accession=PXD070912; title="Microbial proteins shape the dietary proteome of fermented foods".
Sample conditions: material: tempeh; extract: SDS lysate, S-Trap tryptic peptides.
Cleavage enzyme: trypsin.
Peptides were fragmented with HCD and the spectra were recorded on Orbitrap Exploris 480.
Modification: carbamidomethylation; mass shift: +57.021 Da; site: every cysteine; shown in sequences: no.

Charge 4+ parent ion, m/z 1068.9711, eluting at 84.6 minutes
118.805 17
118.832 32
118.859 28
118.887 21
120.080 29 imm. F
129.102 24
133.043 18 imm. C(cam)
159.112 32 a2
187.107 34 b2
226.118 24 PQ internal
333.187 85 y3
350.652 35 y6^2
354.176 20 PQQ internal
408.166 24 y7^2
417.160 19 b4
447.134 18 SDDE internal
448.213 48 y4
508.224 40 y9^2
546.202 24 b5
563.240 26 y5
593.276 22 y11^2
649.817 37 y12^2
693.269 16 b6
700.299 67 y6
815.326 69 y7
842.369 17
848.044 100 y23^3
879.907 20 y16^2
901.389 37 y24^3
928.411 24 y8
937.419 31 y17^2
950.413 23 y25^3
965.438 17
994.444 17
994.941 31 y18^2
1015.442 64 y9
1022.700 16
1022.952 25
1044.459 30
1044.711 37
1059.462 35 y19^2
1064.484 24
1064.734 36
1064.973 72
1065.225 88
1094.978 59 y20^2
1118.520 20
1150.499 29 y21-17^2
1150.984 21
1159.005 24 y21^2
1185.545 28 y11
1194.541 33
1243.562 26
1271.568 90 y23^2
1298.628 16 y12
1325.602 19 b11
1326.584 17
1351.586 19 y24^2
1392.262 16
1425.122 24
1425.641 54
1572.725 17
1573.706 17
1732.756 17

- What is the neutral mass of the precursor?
  From (m/z − 1.00728) × 4 we get 4271.855 Da.

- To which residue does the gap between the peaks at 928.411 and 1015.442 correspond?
  The gap equals 87.031 and corresponds to serine (S), which has a residue mass of 87.032.

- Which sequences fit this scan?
  VSDDEFNNYKLVFCPQQAEDDKCGDIGISIDHDDGTR 99%